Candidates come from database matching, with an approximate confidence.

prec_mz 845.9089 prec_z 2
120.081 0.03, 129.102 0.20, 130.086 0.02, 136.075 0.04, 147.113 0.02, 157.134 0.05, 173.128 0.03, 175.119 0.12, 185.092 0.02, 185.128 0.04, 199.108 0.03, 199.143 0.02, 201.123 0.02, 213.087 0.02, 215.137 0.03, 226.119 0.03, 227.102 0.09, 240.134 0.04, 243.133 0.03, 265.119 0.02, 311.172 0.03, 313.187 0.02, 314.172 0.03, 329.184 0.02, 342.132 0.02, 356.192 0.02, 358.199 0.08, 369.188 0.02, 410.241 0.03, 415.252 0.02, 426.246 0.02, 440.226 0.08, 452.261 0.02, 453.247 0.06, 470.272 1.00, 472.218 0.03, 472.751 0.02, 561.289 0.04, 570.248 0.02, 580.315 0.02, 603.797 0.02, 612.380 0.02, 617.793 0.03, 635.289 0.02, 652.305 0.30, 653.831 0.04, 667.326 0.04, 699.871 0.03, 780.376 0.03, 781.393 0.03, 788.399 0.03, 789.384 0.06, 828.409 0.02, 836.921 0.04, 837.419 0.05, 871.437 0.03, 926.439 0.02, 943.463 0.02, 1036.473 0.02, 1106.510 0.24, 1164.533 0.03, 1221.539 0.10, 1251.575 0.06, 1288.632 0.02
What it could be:
* DPELDPDRPADPPTR	0.95
Chemical formula: C71H111N21O27; Monoisotopic mass: 1689.7958 Da; Share of listed intensity explained: 60%; Protein: Hyaluronan/mRNA-binding protein domain-containing protein (AA0117_g3783, A0A177DUY8); Position in protein: 16-30; Observed mass: 1689.803 Da; Specificity: one end was not made by the enzyme; Residues the ladder does not order: L4-D5, P6-A10, P12-T14
Assignments: 470.272 (y4), 652.305 (int PDRPAD), 1106.510 (b10), 175.119 (y1), 1221.539 (b11), 227.102 (int PE), 440.226 (int DRPA), 453.247 (y4-17), 561.289 (y10(2+)), 199.108 (int PT), 215.137 (int EL-28), 243.133 (int EL), 788.399 (y14(2+)), 213.087 (b2), 452.261 (y4-18), 356.192 (y3-17), 369.188 (int PDR), 342.132 (b3), 185.092 (a2)

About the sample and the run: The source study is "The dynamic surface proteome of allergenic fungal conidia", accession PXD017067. Live conidia washed in ammonium bicarbonate, shaved with trypsin for 5 min, filtered and dried; secreted proteins purified by C4 SPE and digested. Nano-RSLC C18 reversed-phase, Q Exactive Plus/HF, positive mode, Top10 DDA with HCD. The protease used was trypsin.